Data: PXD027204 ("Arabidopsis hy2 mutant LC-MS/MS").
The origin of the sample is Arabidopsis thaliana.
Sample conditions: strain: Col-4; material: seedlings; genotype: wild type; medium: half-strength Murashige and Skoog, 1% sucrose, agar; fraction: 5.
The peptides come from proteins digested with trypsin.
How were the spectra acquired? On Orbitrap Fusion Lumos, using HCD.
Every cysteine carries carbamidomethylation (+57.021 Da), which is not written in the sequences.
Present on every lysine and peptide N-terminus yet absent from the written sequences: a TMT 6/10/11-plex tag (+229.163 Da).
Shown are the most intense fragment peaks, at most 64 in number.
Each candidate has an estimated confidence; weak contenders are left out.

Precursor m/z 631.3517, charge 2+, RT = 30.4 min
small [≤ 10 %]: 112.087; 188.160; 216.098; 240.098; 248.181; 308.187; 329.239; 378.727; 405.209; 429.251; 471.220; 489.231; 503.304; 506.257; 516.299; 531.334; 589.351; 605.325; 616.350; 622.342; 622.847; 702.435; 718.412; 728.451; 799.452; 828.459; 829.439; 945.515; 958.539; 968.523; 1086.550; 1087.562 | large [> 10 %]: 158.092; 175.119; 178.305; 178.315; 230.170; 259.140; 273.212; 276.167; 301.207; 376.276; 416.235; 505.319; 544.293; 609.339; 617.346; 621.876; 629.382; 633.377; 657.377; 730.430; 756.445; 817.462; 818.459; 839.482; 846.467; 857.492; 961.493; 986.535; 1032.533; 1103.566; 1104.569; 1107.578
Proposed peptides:
- ADQIVTETR | confident
Molecular formula: C50[13C]4H93N14[15N]O19
Monoisotopic mass: 1260.6877 Da
Precursor error: +0.9 ppm
Share of listed intensity explained: 61%
Cleavages seen: 8 of 8
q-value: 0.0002
Identified fragments:
y2 276.167
b4 657.377
tag ion 230.170
b2 416.235
b3 544.293
y7 846.467
y1 175.119
b5 756.445
b7 986.535
y2-NH3 259.140
b6 857.492
y8 961.493
a4 629.382
y1-NH3 158.092
b1 301.207
a1 273.212
b6-H2O 839.482
precursor-H2O++ iso1 622.847
b7-H2O 968.523
y5 605.325
a7 958.539
y4-NH3 489.231
precursor-H2O++ 622.342
y6 718.412
a5 728.451
a3 516.299
y4 506.257
y7-NH3 829.439
y3 405.209
imm R-NH3 112.087
y7-H2O 828.459